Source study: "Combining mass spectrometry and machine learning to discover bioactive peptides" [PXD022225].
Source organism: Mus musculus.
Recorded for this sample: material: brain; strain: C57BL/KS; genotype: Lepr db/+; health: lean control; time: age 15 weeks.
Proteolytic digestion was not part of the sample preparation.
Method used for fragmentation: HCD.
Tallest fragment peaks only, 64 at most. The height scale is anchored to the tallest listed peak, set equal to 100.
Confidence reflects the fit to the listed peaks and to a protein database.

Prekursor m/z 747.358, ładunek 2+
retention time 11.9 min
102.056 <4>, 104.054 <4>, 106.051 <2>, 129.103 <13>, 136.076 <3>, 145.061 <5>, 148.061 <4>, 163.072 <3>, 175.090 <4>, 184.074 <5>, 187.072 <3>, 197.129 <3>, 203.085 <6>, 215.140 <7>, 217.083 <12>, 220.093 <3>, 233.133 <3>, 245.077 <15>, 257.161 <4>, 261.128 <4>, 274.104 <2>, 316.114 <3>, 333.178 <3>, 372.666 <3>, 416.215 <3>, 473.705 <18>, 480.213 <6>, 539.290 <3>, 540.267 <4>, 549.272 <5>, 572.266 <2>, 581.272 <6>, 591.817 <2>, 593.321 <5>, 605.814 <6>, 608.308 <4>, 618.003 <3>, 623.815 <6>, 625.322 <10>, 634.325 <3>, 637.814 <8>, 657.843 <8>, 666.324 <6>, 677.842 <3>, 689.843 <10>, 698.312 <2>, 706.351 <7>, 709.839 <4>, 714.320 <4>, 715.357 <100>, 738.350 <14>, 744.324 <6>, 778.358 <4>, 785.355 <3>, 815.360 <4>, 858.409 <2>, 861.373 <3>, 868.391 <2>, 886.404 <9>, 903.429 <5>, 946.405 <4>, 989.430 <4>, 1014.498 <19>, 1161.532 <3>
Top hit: DEANQRATKM[Oxidation]LGSG
Probability: 99%
Modifications: oxidation on M10; Formula: C58H100N20O24S; Monoisotopic mass: 1492.6940 Da; Protein: Synaptosomal-associated protein 25 (Snap25, P60879); Measured neutral mass: 1492.701 Da; Residues the ladder does not order: N4-R6
Peak assignments:
- 163.072: y2
- 220.093: y3
- 333.178: y4
- 480.213: y5
- 608.308: y6
- 625.322: y12²⁺
- 689.843: y13²⁺
- 245.077: b2
- 316.114: b3
- 714.320: b6
- 785.355: b7
- 886.404: b8
- 1014.498: b9
- 1161.532: b10
- 581.272: b10²⁺
- 637.814: b11²⁺
- 666.324: b12²⁺
- 709.839: b13²⁺
- 145.061: y2-H2O
- 416.215: y5-CH4SO
- 593.321: y12-CH4SO²⁺
- 657.843: y13-CH4SO²⁺
- 868.391: b8-H2O
- 572.266: b10-H2O²⁺
- 217.083: a2
- 858.409: a8
- 715.357: p-CH4SO²⁺
- 738.350: p-H2O²⁺
- 102.056: immonium E
- 104.054: immonium M